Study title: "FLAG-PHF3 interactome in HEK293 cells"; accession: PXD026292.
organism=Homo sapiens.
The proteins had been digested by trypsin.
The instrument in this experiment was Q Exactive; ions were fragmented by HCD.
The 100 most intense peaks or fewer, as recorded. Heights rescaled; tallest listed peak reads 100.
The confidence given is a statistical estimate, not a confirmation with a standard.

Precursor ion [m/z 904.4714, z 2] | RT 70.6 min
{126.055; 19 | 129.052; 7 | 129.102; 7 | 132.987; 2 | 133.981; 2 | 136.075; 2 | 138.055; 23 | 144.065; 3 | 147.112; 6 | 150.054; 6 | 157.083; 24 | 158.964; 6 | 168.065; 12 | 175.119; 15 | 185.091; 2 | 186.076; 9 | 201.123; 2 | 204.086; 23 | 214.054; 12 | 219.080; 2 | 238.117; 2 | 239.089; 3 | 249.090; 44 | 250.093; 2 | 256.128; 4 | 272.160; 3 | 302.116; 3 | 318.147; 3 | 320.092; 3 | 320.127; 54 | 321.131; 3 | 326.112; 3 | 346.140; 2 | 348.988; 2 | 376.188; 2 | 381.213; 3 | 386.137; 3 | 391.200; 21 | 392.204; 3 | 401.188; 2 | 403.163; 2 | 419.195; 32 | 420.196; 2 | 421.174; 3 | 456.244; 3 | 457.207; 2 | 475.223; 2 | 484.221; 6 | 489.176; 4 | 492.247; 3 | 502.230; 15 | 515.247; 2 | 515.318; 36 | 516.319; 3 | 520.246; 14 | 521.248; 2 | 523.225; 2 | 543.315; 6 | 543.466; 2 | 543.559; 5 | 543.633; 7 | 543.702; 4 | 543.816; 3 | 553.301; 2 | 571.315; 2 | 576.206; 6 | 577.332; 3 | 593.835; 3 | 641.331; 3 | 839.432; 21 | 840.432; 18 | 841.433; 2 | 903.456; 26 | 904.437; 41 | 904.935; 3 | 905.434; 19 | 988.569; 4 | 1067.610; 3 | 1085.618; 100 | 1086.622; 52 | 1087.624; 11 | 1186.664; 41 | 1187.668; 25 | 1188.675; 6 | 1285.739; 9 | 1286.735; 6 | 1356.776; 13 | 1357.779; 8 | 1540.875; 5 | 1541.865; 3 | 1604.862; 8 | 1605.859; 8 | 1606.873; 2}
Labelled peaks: 147.112 y1, 515.318 y5, 988.569 y10, 1085.618 y11, 543.315 y11^2, 1186.664 y12, 593.835 y12^2, 1285.739 y13, 1356.776 y14, 249.090 b2, 320.127 b3, 419.195 b4, 520.246 b5, 129.102 y1-18, 1067.610 y11-18, 185.091 b2-64, 256.128 b3-64, 302.116 b3-18, 401.188 b4-18, 456.244 b5-64, 502.230 b5-18, 553.301 b6-64, 391.200 a4, 492.247 a5, 138.055 HexNAc fragment oxonium, 144.065 HexNAc fragment oxonium, 168.065 HexNAc-2H2O oxonium, 186.076 HexNAc-H2O oxonium, 204.086 HexNAc oxonium, 1604.862 Y0, 201.123 int(VT), 219.080 int(M(ox)A), 272.160 int(AVT), 318.147 int(M(ox)AV), 250.093 b2+i, 321.131 b3+i, 392.204 a4+i, 420.196 b4+i, 516.319 y5+i, 521.248 b5+i, 1086.622 y11+i, 1087.624 y11+2i, 1187.668 y12+i, 1188.675 y12+2i, 1286.735 y13+i, 1357.779 y14+i, 1605.859 Y0+i, 1606.873 Y0+2i
Sequence: TM(ox)AVTPGTTTLPATVK with O-linked sugar of composition HexNAc1 (+203.079 Da); the site is not settled
Conf.: probable, 90%
Other candidates: nothing close
Neutral mass: 1806.928 Da